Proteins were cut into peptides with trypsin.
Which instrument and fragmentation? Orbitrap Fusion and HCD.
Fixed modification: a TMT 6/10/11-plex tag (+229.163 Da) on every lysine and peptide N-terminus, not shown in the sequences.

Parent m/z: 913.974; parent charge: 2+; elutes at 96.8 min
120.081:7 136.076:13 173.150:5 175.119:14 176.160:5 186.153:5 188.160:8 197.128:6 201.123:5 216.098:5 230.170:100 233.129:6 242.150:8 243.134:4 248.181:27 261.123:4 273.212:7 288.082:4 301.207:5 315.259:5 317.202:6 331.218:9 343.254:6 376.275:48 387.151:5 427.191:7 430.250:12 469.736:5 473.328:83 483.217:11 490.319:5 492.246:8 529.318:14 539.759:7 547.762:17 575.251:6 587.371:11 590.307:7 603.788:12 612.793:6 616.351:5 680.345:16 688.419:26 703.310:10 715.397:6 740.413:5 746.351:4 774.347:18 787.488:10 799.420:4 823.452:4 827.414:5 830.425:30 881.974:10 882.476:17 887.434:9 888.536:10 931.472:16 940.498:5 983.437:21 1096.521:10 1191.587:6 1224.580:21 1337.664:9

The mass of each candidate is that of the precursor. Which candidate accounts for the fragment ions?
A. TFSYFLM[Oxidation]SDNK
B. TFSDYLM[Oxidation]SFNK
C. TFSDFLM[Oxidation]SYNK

C, sequence TFSDFLM[Oxidation]SYNK. Matched b and y ions: 3 for A, 4 for B and 7 for C.

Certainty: very high
Labelled peaks: 230.17 -> cleaved tag | 376.28 -> y1 | 882.48 -> parent-CH4SO(2+) isotope | 680.35 -> b4 | 136.08 -> immonium Y | 881.97 -> parent-CH4SO(2+) | 331.22 -> b1 | 120.08 -> immonium F | 490.32 -> y2 | 740.41 -> y4 | 940.50 -> b6 | 827.41 -> b5 | 823.45 -> y5-CH4SO | 799.42 -> a5